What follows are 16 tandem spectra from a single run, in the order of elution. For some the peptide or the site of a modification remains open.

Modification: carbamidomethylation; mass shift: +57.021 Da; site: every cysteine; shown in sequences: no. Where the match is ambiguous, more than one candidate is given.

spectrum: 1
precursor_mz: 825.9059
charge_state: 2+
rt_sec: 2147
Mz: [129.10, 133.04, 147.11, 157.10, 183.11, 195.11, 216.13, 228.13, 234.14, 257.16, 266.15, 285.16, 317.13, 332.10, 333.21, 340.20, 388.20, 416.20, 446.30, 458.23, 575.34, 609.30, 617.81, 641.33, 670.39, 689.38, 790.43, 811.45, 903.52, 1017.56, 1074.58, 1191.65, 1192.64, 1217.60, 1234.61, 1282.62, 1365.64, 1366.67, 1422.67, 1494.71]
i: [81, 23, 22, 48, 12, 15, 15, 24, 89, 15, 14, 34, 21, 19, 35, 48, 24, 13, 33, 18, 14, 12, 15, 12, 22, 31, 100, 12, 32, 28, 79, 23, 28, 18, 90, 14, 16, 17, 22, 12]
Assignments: 147.11 [y1]; 234.14 [y2]; 333.21 [y3]; 446.30 [y4]; 575.34 [y5]; 689.38 [y6]; 790.43 [y7]; 903.52 [y8]; 1017.56 [y9]; 1074.58 [y10]; 1234.61 [y11]; 617.81 [y11^2]; 1365.64 [y12]; 1422.67 [y13]; 157.10 [b2]; 228.13 [b3]; 285.16 [b4]; 416.20 [b5]; 216.13 [y2-H2O]; 1217.60 [y11-NH3]; 609.30 [y11-NH3^2]; 129.10 [a2]; 257.16 [a4]; 388.20 [a5]; 332.10 [CGN internal]; 458.23 [ITNE internal]; 133.04 [imm(C(cam))]
Match: GVAGMCGNITNELVSK isolated at M+1 99%
Calculated monoisotopic mass: 1648.7913 Da
Explained intensity: 79%
Order taken from the database: G1-V2

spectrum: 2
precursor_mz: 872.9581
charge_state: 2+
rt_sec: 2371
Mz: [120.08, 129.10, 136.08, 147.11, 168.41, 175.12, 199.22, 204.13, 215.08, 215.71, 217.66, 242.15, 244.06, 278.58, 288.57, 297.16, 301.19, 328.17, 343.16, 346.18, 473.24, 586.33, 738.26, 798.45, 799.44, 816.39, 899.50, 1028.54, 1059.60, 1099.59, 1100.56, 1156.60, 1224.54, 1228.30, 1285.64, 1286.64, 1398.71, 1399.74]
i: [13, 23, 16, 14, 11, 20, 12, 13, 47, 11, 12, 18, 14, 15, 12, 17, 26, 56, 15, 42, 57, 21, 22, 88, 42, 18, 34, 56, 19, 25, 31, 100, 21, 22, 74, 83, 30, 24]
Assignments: 175.12 [y1]; 798.45 [y7]; 899.50 [y8]; 1028.54 [y9]; 1099.59 [y10]; 1156.60 [y11]; 1285.64 [y12]; 1398.71 [y13]; 346.18 [b3]; 215.08 [b2-H2O]; 328.17 [b3-H2O]; 297.16 [PAQ internal]; 1286.64 [y12 M+1]
Match: MTLIEGAETPAQVVER isolated at M+1 99%
Calculated monoisotopic mass: 1742.8873 Da
Explained intensity: 57%
Order taken from the database: M1-L3, P10-E15

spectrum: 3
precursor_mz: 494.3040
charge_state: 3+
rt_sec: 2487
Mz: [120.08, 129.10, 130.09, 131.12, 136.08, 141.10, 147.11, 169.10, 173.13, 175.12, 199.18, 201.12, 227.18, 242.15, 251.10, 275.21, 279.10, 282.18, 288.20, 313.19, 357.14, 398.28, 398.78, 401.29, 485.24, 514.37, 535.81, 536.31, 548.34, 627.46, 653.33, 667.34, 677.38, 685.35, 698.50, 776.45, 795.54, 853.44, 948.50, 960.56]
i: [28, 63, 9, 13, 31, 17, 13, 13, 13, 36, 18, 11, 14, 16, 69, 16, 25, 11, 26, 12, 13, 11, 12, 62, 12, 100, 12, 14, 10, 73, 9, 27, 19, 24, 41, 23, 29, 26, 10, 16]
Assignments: 175.12 [y1]; 288.20 [y2]; 401.29 [y3]; 514.37 [y4]; 627.46 [y5]; 698.50 [y6]; 795.54 [y7]; 398.28 [y7^2]; 201.12 [b2]; 685.35 [b7]; 853.44 [b9]; 667.34 [b7-H2O]; 173.13 [a2]; 141.10 [PA-CO internal]; 169.10 [PA internal]; 199.18 [LL-CO internal]; 227.18 [LL internal]; 282.18 [PAL internal]; 313.19 [SKP internal]; 357.14 [PDGS internal]; 398.78 [y7^2 M+1]
Match: LSKPDGSPALLLLR isolated at M+1 99%
Calculated monoisotopic mass: 1478.8821 Da
Explained intensity: 59%
Order taken from the database: L1-S2, K3-S7

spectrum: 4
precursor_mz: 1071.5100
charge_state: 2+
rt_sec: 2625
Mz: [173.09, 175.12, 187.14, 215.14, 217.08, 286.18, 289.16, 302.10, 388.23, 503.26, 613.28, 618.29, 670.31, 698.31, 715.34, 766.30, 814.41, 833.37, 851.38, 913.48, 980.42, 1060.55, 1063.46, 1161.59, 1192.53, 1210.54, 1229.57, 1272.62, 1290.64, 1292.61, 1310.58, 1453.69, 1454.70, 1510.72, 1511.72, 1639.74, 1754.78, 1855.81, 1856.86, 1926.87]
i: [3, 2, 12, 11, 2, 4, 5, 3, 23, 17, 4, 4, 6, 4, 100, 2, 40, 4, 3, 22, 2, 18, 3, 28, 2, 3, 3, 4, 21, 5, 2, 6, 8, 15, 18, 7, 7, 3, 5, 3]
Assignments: 175.12 [y1]; 289.16 [y3]; 388.23 [y4]; 503.26 [y5]; 618.29 [y6]; 715.34 [y7]; 814.41 [y8]; 913.48 [y9]; 1060.55 [y10]; 1161.59 [y11]; 1290.64 [y12]; 1453.69 [y13]; 1510.72 [y14]; 1639.74 [y15]; 1754.78 [y16]; 1855.81 [y17]; 1926.87 [y18]; 215.14 [b2]; 286.18 [b3]; 851.38 [b8]; 980.42 [b9]; 698.31 [y7-NH3]; 1272.62 [y12-H2O]; 613.28 [b6-H2O]; 670.31 [b7-H2O]; 833.37 [b8-H2O]; 1063.46 [b10-H2O]; 1210.54 [b11-H2O]; 187.14 [a2]; 173.09 [AT internal]; 217.08 [TD internal]; 302.10 [DEG internal]; 1454.70 [y13 M+1]; 1511.72 [y14 M+1]
Match: TLATDEGYETFVVPDDVGGR isolated at M+1 99%
Calculated monoisotopic mass: 2139.9960 Da
Explained intensity: 95%
Order taken from the database: T1-L2

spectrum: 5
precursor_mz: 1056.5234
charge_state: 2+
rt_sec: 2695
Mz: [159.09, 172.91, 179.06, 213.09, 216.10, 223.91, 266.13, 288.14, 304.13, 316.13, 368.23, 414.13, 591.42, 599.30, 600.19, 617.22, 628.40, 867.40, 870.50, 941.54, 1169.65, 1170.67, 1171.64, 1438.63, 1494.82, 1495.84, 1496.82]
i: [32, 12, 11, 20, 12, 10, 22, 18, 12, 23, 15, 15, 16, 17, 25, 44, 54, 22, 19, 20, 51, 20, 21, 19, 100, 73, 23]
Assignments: 628.40 [y6]; 870.50 [y9]; 941.54 [y10]; 1169.65 [y12]; 1494.82 [y15]; 316.13 [b2]; 617.22 [b5]; 288.14 [a2]; 213.09 [DP internal]; 159.09 [imm(W)]
Match: WEDADPDIIDAGGQPASIIK isolated at M+1 90%
Calculated monoisotopic mass: 2110.0219 Da
Explained intensity: 53%
Order taken from the database: W1-E2, D3-D5, P6-I8, I9-D10, G12-Q14, P15-K20

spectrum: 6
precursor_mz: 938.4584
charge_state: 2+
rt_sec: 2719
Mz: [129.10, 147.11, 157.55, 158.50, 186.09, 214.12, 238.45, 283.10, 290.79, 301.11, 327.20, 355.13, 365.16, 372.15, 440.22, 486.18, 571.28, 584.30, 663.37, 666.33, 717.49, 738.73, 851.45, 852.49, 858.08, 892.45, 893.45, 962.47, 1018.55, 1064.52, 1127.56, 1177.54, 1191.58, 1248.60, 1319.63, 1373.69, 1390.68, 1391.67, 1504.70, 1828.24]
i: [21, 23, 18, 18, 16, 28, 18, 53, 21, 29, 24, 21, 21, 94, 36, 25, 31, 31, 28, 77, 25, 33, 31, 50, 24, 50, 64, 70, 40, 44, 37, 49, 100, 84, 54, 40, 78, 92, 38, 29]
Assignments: 147.11 [y1]; 962.47 [y8]; 1248.60 [y11]; 1319.63 [y12]; 1390.68 [y13]; 301.11 [b3]; 372.15 [b4]; 129.10 [y1-H2O]; 283.10 [b3-H2O]; 355.13 [b4-NH3]; 214.12 [AAA internal]; 327.20 [AIAA internal]; 1391.67 [y13 M+1]
Match: EGNAIAAANTPVMDELMK isolated at M+1 90%
Calculated monoisotopic mass: 1873.8914 Da
Explained intensity: 40%
Order taken from the database: E1-N3, A8-T10, P11-M17

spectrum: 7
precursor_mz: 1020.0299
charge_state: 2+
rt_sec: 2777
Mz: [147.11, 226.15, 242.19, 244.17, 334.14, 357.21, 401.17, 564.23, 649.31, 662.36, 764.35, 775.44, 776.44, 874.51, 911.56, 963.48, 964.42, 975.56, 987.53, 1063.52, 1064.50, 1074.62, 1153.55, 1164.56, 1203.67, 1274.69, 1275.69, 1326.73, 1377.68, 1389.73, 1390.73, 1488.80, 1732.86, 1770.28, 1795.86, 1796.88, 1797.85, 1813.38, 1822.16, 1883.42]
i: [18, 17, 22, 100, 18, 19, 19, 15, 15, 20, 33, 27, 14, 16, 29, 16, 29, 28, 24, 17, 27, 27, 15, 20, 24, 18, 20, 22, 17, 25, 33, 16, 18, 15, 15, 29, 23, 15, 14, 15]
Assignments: 147.11 [y1]; 244.17 [y2]; 662.36 [y6]; 775.44 [y7]; 874.51 [y8]; 975.56 [y9]; 1074.62 [y10]; 1203.67 [y11]; 1274.69 [y12]; 1389.73 [y13]; 1796.88 [y16]; 242.19 [b2]; 357.21 [b3]; 649.31 [b5]; 764.35 [b6]; 964.42 [b8]; 1164.56 [b10]; 226.15 [y2-H2O]; 911.56 [y9-CH4SO]; 1488.80 [y14-CH4SO]; 1732.86 [y16-CH4SO]; 987.53 [precursor-CH4SO^2]; 1275.69 [y12 M+1]; 1390.73 [y13 M+1]
Match: LKDEYDAEVTVLTM(ox)GLPK isolated at M+1 99%
Calculated monoisotopic mass: 2037.0340 Da
Explained intensity: 69%
Order taken from the database: L1-K2, E4-Y5, T13-L16

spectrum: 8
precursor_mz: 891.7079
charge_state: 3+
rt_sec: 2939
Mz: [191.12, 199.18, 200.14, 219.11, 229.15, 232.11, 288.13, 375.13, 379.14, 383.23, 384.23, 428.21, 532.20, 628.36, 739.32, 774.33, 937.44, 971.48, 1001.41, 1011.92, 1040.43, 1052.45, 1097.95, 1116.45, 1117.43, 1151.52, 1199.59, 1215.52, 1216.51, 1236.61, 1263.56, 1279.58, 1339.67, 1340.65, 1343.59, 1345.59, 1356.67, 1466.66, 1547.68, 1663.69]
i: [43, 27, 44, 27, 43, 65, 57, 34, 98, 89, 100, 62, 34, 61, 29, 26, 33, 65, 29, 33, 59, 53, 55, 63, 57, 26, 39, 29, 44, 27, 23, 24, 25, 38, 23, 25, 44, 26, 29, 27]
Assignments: 739.32 [y5]; 1001.41 [y7]; 1116.45 [y8]; 1215.52 [y9]; 1343.59 [y10]; 1547.68 [y12]; 774.33 [y12^2]; 219.11 [b2]; 379.14 [b3]; 1052.45 [y8-CH4SO]; 1151.52 [y9-CH4SO]; 1279.58 [y10-CH4SO]; 191.12 [a2]; 375.13 [CVD internal]; 532.20 [PDFDG internal]
Match: FACVDGPDFDGFQVDFDECM(ox)KR isolated at M+2 80%; FACVDGPDFDGFQ(deam)VDFDECM(ox)KR isolated at M+1 10%
The extra dalton could be deamidation or an isotope peak.

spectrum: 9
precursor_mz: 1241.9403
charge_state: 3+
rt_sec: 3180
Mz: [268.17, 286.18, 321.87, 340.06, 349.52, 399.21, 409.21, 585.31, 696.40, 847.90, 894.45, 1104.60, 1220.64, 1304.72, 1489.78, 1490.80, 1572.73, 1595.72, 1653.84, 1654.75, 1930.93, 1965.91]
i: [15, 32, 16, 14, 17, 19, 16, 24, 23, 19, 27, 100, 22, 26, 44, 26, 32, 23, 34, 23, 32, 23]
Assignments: 409.21 [y3]; 894.45 [y7]; 1104.60 [y9]; 1304.72 [y11]; 1489.78 [y13]; 286.18 [b3]; 268.17 [b3-H2O]; 399.21 [b4-H2O]; 585.31 [b6-H2O]; 696.40 [PIKEDI internal]
Match: ALTMVSLDSM(ox)KDQQEVYNYGQSLPIKEDIFDK isolated at M+2 60%

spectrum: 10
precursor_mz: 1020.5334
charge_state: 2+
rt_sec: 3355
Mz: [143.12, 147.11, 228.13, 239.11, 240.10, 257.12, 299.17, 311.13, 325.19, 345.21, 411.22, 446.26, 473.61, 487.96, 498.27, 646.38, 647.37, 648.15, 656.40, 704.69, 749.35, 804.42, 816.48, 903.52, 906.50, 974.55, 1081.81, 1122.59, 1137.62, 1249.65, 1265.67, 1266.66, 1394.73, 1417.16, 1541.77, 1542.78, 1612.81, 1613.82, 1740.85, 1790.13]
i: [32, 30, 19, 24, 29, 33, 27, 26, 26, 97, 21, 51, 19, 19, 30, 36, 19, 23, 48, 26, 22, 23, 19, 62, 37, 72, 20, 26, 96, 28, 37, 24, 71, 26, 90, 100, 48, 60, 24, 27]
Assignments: 147.11 [y1]; 345.21 [y3]; 446.26 [y4]; 646.38 [y6]; 816.48 [y8]; 903.52 [y9]; 974.55 [y10]; 1137.62 [y11]; 1265.67 [y12]; 1394.73 [y13]; 1541.77 [y14]; 1612.81 [y15]; 299.17 [b3]; 498.27 [b5]; 143.12 [a2]; 257.12 [QQ internal]; 1542.78 [y14 M+1]; 1613.82 [y15 M+1]
Match: GIQQAFEQYASGLSLTPTK isolated at M+1 99%
Calculated monoisotopic mass: 2038.0371 Da
Explained intensity: 64%
Order taken from the database: G1-Q3, G12-L13, S14-L15, P17-T18

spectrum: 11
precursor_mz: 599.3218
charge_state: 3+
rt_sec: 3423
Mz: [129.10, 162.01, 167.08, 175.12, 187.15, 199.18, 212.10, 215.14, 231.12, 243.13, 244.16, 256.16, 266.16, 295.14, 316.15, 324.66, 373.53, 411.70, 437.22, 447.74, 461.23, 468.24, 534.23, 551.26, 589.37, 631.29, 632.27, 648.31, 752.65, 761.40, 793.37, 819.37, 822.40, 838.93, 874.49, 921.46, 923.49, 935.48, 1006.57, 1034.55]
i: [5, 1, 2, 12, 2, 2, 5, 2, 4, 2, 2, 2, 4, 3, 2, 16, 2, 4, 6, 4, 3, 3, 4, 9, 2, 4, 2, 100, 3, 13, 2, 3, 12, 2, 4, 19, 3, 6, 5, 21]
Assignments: 175.12 [y1]; 437.22 [y3]; 551.26 [y4]; 648.31 [y5]; 324.66 [y5^2]; 761.40 [y6]; 874.49 [y7]; 266.16 [b2]; 822.40 [b6]; 411.70 [b6^2]; 921.46 [b7]; 461.23 [b7^2]; 1034.55 [b8]; 534.23 [y4-NH3]; 631.29 [y5-NH3]; 316.15 [y5-NH3^2]; 212.10 [PN internal]; 295.14 [FF internal]
Match: KHFFFDVLIPNFDR isolated at M+1 99%
Calculated monoisotopic mass: 1793.9253 Da
Explained intensity: 80%
Order taken from the database: K1-H2, F3-D6, F12-D13

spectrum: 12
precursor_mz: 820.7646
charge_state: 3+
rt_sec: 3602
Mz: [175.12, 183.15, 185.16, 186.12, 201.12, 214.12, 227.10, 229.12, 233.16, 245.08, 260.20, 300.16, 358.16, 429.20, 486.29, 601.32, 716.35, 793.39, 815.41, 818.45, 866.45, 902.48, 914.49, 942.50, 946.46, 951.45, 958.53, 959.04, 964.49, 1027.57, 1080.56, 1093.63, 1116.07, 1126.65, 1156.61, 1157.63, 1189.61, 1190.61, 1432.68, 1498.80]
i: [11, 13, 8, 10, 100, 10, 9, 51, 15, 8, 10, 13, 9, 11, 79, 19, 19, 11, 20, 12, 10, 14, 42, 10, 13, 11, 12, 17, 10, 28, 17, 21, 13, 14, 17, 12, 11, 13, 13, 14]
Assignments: 260.20 [y2]; 486.29 [y4]; 601.32 [y5]; 716.35 [y6]; 815.41 [y7]; 914.49 [y8]; 1027.57 [y9]; 1126.65 [y10]; 866.45 [y16^2]; 958.53 [y18^2]; 1080.56 [y20^2]; 1116.07 [y21^2]; 229.12 [b2]; 300.16 [b3]; 1432.68 [b14]; 201.12 [a2]; 227.10 [PE internal]; 358.16 [DEL internal]; 429.20 [LADE internal]; 959.04 [y18^2 M+1]
Match: DLADELAAYGADKVIVVDDPELK isolated at M+1 99%
Calculated monoisotopic mass: 2458.2479 Da
Explained intensity: 67%
Order taken from the database: D1-L2, D4-E5, L6-A7, A8-K13, P20-E21, L22-K23

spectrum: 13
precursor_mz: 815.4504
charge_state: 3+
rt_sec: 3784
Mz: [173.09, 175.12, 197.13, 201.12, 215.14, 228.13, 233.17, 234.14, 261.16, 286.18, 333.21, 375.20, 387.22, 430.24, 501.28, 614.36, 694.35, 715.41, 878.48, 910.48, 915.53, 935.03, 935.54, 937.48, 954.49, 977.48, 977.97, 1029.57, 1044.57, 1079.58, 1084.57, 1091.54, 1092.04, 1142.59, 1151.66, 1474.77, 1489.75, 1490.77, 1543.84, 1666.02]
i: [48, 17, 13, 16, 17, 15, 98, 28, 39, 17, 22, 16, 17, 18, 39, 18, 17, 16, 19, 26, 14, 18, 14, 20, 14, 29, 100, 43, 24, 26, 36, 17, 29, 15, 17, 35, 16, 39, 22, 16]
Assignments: 234.14 [y2]; 333.21 [y3]; 910.48 [y8]; 1151.66 [y10]; 878.48 [y15^2]; 935.03 [y16^2]; 1079.58 [y19^2]; 173.09 [b2]; 286.18 [b3]; 387.22 [b4]
Match: TALTSTINVYDILKYDTVVVSK isolated at M+1 90%
Calculated monoisotopic mass: 2442.3258 Da
Explained intensity: 23%
Order taken from the database: T1-A2, S5-T6, N8-I12, L13-K14, Y15-V19, S21-K22

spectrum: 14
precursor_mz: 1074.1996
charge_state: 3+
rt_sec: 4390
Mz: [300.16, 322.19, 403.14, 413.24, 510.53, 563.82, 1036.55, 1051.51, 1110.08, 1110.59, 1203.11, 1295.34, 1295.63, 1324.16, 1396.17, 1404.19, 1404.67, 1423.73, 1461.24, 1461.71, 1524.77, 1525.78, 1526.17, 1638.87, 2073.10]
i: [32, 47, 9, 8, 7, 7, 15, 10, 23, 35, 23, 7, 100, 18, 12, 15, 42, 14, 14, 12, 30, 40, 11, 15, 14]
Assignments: 322.19 [y2]; 1051.51 [y8]; 1295.63 [y10]; 1423.73 [y11]; 1524.77 [y12]; 1036.55 [y17^2]; 1110.08 [y18^2]; 1203.11 [y19^2]; 1324.16 [y21^2]; 1404.19 [y22^2]; 300.16 [b3]; 413.24 [b4]; 403.14 [CNQ internal]; 1525.78 [y12 M+1]
Match: GIEICNQWFSSFLITKPFEEVEKDFR isolated at M+1 80%; GIEICN(deam)QWFSSFLITKPFEEVEKDFR 5%
The extra dalton could be deamidation or an isotope peak.

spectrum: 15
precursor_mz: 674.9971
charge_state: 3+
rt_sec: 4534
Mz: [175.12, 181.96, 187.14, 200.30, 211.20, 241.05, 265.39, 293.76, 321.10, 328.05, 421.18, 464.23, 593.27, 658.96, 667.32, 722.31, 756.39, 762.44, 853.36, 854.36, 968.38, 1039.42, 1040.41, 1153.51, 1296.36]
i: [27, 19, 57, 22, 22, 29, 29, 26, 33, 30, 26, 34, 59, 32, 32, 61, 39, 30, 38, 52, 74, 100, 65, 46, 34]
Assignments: 175.12 [y1]; 464.23 [y4]; 593.27 [y5]; 722.31 [y6]; 853.36 [y7]; 968.38 [y8]; 1039.42 [y9]; 756.39 [b7]; 187.14 [a2]; 854.36 [y7 M+1]
Match: TIDQGLQILADMEEAMSR isolated at M+2 90%
Calculated monoisotopic mass: 2019.9605 Da
Explained intensity: 53%
Order taken from the database: T1-Q7, A15-S17

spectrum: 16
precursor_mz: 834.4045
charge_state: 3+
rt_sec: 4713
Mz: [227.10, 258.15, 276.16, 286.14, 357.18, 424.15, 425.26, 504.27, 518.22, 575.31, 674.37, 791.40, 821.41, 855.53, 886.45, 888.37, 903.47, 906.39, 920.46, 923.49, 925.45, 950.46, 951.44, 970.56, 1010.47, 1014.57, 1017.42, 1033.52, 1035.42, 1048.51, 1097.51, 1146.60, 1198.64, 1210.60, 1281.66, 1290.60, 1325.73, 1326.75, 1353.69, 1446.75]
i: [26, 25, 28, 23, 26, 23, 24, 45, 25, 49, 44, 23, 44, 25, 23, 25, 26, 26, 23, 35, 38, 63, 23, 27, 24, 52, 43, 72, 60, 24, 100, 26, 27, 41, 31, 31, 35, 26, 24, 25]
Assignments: 276.16 [y2]; 504.27 [y4]; 575.31 [y5]; 674.37 [y6]; 821.41 [y7]; 950.46 [y8]; 1097.51 [y9]; 1210.60 [y10]; 1281.66 [y11]; 906.39 [b8]; 1035.42 [b9]; 518.22 [b9^2]; 1290.60 [b12]; 258.15 [y2-H2O]; 886.45 [y8-CH4SO]; 1033.52 [y9-CH4SO]; 1146.60 [y10-CH4SO]; 920.46 [y16-NH3^2]; 888.37 [b8-H2O]; 1017.42 [b9-H2O]; 286.14 [VAD internal]; 424.15 [FEM(ox) internal]
Match: EAKEEGFDEIAALFEM(ox)VADIEK isolated at M+1 99%
Calculated monoisotopic mass: 2499.1727 Da
Explained intensity: 63%
Order taken from the database: E1-D8, I10-A11, D19-I20, E21-K22

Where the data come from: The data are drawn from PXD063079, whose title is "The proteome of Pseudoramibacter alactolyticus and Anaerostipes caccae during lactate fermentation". The study covers Anaerostipes caccae and Pseudoramibacter alactolyticus. Sample conditions: material: cells; time: mid-exponential phase. The peptides come from proteins digested with trypsin. The fragmentation method was HCD, and the measurements were made on Q Exactive.